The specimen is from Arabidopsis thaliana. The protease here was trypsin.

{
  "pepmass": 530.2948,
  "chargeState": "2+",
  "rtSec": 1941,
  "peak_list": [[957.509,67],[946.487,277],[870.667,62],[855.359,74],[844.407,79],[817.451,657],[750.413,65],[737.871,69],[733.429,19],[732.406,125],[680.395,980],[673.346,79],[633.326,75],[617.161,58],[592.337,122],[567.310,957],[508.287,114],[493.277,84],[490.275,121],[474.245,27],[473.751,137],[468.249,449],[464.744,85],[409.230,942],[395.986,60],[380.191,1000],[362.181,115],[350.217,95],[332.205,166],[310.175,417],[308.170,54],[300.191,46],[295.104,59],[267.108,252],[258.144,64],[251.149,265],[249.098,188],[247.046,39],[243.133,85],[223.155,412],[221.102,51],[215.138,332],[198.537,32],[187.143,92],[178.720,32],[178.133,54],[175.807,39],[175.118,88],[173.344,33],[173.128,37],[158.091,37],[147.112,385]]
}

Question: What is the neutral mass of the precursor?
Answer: The calculation (m/z − 1.00728) × 2 returns 1058.575 Da.

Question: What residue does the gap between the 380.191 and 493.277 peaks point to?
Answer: It works out to 113.086, which fits leucine or isoleucine (L/I) (residue mass 113.084).

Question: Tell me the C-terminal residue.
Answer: Lysine, i.e. K.

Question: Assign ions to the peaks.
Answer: 147.112: y(1) | 215.138: EL-28 internal | 243.133: EL internal | 249.098: b(2)-18 | 258.144: IGS internal | 267.108: b(2) | 310.175: y(2) | 362.181: b(3)-18 | 380.191: b(3) | 493.277: b(4) | 567.310: y(5) | 680.395: y(6) | 732.406: b(7)-18 | 750.413: b(7)

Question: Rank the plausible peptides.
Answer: HELIIGSYK
Probability: 95%

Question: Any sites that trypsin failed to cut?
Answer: The peptide contains none.

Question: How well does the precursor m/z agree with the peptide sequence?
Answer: Expected m/z 530.2953; deviation -0.9 ppm.

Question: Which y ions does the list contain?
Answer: y1, y2, y5 and y6.